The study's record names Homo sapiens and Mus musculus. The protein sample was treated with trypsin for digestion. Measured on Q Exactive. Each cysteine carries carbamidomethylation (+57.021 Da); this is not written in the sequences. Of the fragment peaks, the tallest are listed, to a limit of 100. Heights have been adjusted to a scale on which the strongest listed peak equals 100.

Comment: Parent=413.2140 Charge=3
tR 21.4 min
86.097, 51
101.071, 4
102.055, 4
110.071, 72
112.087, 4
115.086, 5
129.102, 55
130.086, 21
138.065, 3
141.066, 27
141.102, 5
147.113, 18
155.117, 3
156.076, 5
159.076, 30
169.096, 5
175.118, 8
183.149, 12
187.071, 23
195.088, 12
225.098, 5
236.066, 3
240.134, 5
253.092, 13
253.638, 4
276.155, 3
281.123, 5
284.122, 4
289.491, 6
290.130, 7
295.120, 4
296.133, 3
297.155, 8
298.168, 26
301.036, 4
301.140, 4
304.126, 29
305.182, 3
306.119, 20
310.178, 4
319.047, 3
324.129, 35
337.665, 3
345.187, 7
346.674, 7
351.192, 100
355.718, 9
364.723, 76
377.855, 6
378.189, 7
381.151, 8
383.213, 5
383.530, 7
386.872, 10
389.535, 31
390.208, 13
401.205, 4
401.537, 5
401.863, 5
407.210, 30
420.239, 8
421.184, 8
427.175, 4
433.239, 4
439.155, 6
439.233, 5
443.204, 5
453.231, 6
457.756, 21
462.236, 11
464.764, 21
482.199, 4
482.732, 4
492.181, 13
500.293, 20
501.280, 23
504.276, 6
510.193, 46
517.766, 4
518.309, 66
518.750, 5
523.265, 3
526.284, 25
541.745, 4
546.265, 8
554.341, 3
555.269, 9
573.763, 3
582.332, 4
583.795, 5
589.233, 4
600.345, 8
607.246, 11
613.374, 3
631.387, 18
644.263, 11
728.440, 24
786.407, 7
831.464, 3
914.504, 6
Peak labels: 86.097 [immonium L/I], 102.055 [immonium E], 110.071 [immonium H], 112.087 [immonium R-NH3], 129.102 [y1-H2O+], 130.086 [y1-NH3+], 147.113 [y1+], 159.076 [a2+], 187.071 [b2+], 195.088 [int. HG], 225.098 [int. DH-CO], 253.092 [int. DH], 284.122 [int. GEP], 295.120 [b6-H2O++], 296.133 [a3+], 304.126 [b6++], 305.182 [y3+], 306.119 [b3-H2O+], 324.129 [b3+], 351.192 [y10+++], 355.718 [y7-H2O++], 364.723 [y7++], 381.151 [b4+], 389.535 [y11+++], 407.210 [p-H2O+++], 420.239 [y8-H2O++], 421.184 [int. HGEP], 439.155 [int. DHGE], 457.756 [y9++], 482.199 [a5+], 492.181 [b5-H2O+], 500.293 [y5-H2O+], 501.280 [y5-NH3+], 510.193 [b5+], 517.766 [y10-NH3++], 518.309 [y5+], 526.284 [y10++], 546.265 [b11++], 582.332 [int. PIGRGT], 583.795 [y11++], 589.233 [b6-H2O+], 607.246 [b6+], 613.374 [y6-H2O+], 631.387 [y6+], 728.440 [y7+], 914.504 [y9+]
Rank 1: ADHGEPIGRGTK (confidence 99%)
Chemical formula: C51H84N18O18; Bond coverage: 9 of 11